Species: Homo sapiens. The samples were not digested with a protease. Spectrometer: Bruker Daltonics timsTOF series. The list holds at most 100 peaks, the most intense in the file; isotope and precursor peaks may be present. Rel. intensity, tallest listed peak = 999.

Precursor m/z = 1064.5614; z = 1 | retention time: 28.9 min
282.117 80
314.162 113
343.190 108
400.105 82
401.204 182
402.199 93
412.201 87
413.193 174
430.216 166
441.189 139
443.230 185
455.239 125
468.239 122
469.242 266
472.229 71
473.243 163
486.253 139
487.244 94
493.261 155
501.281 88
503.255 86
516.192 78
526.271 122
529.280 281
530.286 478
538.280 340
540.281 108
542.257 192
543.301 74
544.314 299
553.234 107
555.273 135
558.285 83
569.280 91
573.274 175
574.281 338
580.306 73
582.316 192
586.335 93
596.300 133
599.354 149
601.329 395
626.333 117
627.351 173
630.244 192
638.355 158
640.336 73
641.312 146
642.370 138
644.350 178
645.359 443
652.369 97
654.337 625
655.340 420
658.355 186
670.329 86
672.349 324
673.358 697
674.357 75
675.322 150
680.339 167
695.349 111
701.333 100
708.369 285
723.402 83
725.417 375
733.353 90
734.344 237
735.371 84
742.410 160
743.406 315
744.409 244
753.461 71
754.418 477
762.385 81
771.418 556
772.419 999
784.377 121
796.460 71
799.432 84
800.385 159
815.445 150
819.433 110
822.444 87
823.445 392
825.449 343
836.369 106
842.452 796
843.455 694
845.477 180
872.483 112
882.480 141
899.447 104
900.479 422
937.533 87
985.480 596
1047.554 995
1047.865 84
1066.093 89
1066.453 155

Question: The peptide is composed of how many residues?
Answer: Length: 10 residues.

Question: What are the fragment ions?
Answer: 401.20 [DSVV internal], 486.25 [b4], 555.27 [b5-H2O], 573.27 [b5], 644.35 [a6], 654.34 [b6-H2O], 655.34 [b6-H2O 13C], 672.35 [b6], 771.42 [b7], 842.45 [b8], 843.46 [b8 13C]

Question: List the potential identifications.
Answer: EIKDSVVAGF (very high, 99%)